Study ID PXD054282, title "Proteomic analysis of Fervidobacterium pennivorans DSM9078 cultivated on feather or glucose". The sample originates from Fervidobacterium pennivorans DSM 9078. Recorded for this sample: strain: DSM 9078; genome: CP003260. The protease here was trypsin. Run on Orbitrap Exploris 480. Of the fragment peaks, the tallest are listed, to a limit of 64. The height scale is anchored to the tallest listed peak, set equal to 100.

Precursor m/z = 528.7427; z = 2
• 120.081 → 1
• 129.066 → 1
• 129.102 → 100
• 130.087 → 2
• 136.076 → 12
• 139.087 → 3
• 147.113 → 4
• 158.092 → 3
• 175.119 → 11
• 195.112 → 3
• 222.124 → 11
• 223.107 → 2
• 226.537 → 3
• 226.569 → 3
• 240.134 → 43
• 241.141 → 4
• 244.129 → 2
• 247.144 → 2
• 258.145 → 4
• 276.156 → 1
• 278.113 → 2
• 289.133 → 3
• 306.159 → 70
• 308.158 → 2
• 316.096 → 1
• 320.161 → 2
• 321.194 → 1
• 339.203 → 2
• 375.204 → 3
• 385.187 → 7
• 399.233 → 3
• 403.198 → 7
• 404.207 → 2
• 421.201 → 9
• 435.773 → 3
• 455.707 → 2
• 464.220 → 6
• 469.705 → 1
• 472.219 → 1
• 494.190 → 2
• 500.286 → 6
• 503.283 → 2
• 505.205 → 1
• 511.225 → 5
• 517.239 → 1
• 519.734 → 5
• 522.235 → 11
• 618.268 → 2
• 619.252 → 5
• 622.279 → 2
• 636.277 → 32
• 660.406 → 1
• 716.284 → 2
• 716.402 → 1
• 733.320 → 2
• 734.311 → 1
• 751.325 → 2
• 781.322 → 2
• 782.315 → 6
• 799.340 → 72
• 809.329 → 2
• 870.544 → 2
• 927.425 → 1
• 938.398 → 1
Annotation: y1 +R at 175.119, y2 +M at 306.159, y4 +TD at 522.235, y5 +N at 636.277, y6 +Y at 799.340, y7²⁺ +K at 464.220, b2 +EK at 258.145, b6 at 751.325, y1-NH3 at 158.092, y2-NH3 at 289.133, y4-NH3 at 505.205, y5-H2O at 618.268, y5-NH3 at 619.252, y6-H2O at 781.322, y6-NH3 at 782.315, y7-NH3²⁺ at 455.707, b2-H2O at 240.134, b3-H2O at 403.198, b4-H2O at 517.239, b6-H2O at 733.320, precursor-H2O²⁺ at 519.734, internal-YN at 278.113, internal-YNTD at 494.190, Y immonium at 136.076
Top candidate: EKYNTDMR
Posterior probability: 0.99
Not ruled out: none close
Modifications: none
Formula: C43H69N13O16S
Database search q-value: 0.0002
Neutral mass: 1055.471 Da